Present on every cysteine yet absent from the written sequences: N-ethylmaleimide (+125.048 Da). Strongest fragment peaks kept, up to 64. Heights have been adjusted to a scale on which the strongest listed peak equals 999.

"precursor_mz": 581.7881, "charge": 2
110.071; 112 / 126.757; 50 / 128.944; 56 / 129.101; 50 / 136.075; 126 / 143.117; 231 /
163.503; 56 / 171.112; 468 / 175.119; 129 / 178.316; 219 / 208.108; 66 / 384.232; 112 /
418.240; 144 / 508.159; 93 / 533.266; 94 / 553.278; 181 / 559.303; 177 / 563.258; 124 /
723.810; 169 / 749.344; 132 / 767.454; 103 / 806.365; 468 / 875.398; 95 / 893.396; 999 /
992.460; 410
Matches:
- VAVSGSEDGSVR (99%)
PTMs: none
Elemental formula: C46H79N15O20
Monoisotopic mass: 1161.5626 Da
Precursor error: -0.8 ppm
Intensity explained: 65%
Bonds covered: 7 of 11
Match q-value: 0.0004
Neutral mass: 1161.562 Da
Residues whose order the peaks leave open: V1-A2, S6-E7, G9-V11
Peak identities: 143.117 -> a2, 171.112 -> b2, 175.119 -> y1, 418.240 -> y4, 533.266 -> y5, 749.344 -> y7, 806.365 -> y8, 875.398 -> y9-H2O, 893.396 -> y9, 992.460 -> y10

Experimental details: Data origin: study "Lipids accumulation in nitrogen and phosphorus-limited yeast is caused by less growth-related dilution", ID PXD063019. The study's record names Yarrowia lipolytica and Rhodotorula toruloides. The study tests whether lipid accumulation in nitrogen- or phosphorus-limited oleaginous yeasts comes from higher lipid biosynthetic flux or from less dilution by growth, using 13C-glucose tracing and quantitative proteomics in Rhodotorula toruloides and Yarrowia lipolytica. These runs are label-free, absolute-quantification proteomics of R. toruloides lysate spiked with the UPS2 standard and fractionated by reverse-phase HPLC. Sample details: strain: IFO0880; material: cells; method: label-free data-dependent acquisition, Orbitrap Fusion Lumos. Proteolytic enzyme: trypsin. Which fragmentation method? HCD.